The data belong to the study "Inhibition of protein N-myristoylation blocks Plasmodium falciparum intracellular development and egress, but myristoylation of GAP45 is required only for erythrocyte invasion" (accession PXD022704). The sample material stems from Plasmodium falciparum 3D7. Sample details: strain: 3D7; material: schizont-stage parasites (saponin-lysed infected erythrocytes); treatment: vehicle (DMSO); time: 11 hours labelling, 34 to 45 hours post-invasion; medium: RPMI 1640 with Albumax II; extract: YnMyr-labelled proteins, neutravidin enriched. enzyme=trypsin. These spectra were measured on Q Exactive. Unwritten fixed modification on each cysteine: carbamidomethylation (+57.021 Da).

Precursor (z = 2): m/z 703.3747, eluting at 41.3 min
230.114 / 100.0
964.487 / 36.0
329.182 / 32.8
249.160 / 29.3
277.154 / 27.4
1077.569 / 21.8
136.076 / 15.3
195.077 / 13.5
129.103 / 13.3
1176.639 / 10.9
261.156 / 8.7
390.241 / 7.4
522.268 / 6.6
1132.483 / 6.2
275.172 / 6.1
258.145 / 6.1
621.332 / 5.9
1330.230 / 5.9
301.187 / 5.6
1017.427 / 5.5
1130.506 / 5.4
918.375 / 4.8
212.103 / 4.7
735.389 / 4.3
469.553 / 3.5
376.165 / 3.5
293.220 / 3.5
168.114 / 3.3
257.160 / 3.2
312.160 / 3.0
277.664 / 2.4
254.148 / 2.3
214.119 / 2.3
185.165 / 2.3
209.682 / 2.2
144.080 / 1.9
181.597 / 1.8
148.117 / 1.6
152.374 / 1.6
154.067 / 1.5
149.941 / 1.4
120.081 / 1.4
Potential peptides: {"TQVLTQNVNFNK": "confident"}
Modified residues: none; Calculated monoisotopic mass: 1404.7361 Da; Precursor mass error: -0.9 ppm; Bonds covered: 6 of 11; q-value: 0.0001; Protein match: Succinate dehydrogenase [ubiquinone] flavoprotein subunit, mitochondrial (PF3D7_1034400, Q8IJ66); Protein positions: 392-403; Species: Plasmodium falciparum; Measured neutral mass: 1404.735 Da; Order not shown by the fragments: T1-Q2, T5-N7, N9-F10, N11-K12
Identified fragments:
- 230.11: b2
- 964.49: y8
- 329.18: b3
- 1077.57: y9
- 129.10: y1-H2O
- 1176.64: y10
- 261.16: y2
- 522.27: y4
- 621.33: y5
- 301.19: a3
- 212.10: b2-H2O
- 376.17: internal-NFN
- 312.16: b3-NH3
- 214.12: internal-NV
- 120.08: F immonium